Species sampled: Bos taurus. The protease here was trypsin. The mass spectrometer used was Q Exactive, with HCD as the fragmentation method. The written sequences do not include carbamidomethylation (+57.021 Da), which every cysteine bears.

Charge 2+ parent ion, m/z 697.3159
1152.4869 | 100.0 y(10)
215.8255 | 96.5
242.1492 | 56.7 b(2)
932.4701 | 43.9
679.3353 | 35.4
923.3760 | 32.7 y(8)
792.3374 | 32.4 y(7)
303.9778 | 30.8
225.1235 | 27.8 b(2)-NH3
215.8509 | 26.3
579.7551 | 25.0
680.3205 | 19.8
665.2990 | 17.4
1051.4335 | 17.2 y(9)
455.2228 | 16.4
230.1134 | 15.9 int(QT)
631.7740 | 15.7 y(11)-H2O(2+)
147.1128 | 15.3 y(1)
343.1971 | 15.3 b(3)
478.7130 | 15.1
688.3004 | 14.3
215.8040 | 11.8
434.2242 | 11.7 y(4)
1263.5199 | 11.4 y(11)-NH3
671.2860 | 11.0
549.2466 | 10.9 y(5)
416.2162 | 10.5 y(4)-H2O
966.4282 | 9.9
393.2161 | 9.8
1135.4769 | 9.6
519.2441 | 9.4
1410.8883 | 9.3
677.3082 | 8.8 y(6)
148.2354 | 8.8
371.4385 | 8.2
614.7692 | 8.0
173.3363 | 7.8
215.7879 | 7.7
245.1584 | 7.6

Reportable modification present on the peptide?
The answer is no.

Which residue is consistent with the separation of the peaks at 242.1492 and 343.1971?
The gap comes to 101.0479. The residue that fits is threonine (T), residue mass 101.0477.

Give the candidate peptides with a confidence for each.
* LQTQMDQDEGTK, 99%